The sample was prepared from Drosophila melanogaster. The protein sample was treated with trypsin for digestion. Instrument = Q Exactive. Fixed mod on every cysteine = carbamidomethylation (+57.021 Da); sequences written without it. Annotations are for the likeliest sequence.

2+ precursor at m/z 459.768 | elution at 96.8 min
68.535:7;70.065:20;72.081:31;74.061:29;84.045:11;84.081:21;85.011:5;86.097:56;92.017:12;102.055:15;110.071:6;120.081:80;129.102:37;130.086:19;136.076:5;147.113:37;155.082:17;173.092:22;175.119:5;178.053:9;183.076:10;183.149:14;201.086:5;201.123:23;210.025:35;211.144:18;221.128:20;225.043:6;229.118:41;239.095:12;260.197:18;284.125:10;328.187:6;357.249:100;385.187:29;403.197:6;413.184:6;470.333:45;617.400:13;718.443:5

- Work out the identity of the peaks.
  147.113 is y1 +K | 260.197 is y2 +L | 357.249 is y3 +P | 470.333 is y4 +L | 617.400 is y5 +F | 718.443 is y6 +T | 201.086 is b2 +EA | 129.102 is y1-H2O | 130.086 is y1-NH3 | 183.076 is b2-H2O | 284.125 is b3-H2O | 102.055 is a1 | 173.092 is a2 | 183.149 is LP-CO internal | 211.144 is LP internal | 70.065 is imm P | 74.061 is imm T | 84.045 is imm E-H2O | 84.081 is imm K-NH3 | 86.097 is imm L/I | 120.081 is imm F

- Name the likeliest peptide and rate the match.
  EATFLPLK
Conf.: very strong

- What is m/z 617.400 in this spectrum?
  The ion at m/z 617.400 is y5, corresponding to the last 5 residues (FLPLK), charge 1+.

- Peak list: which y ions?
  y1, y2, y3, y4, y5 and y6.